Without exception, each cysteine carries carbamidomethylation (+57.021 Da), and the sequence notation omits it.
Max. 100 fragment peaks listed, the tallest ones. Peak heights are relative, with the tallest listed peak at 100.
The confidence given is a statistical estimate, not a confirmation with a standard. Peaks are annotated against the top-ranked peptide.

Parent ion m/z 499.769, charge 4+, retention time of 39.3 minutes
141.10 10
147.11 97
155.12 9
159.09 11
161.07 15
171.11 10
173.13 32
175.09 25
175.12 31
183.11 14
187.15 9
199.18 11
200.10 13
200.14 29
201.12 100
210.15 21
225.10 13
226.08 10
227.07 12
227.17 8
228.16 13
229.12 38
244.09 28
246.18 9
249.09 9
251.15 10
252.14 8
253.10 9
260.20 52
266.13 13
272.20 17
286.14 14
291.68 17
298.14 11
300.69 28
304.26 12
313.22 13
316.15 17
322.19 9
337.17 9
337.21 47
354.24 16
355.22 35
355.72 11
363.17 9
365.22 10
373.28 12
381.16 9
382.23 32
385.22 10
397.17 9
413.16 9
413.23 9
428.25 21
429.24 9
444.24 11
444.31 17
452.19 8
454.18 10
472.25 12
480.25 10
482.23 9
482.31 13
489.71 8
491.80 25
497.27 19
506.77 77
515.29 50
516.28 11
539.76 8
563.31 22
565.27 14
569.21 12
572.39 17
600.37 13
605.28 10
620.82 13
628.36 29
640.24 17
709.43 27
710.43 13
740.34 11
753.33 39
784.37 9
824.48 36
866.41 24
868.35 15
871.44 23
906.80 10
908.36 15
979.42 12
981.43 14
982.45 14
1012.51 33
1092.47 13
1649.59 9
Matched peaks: y(1) at 147.11 | b(2)-NH3 at 183.11 | y(3)++ at 187.15 | b(2) at 200.14 | y(2) at 260.20 | int. DIG at 286.14 | int. LDS-H2O at 298.14 | b(3) at 313.22 | int. LDS at 316.15 | y(6)++ at 355.22 | y(3) at 373.28 | b(4) at 428.25 | int. KLDS at 444.24 | y(4) at 444.31 | int. DHQA at 452.19 | b(5)-H2O at 497.27 | y(9)++ at 506.77 | b(5) at 515.29 | y(10)++ at 563.31 | y(5) at 572.39 | a(6) at 600.37 | y(11)++ at 620.82 | b(6) at 628.36 | y(6) at 709.43 | y(7) at 824.48 | b(8) at 871.44 | y(9) at 1012.51
Peptide: AKLDSLQDIGMDHQALLK
Conf.: near certain, 99%
PTMs: none
Molecular formula: C86H146N24O28S
Theoretical neutral mass: 1995.0459 Da
Matched intensity: 40%
Bonds covered: 15 of 17
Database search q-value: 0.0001
Source protein: Nucleobindin-2 (NUCB2, P80303)
Protein positions: 120-137
Order taken from the database: A1-K2, G10-M11

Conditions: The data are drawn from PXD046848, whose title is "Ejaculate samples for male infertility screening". The specimen is from Homo sapiens. The sample: material: seminal plasma; clinical group: healthy normozoospermic fertile. Enzyme used for proteolysis: trypsin. The spectra were recorded on Q Exactive HF.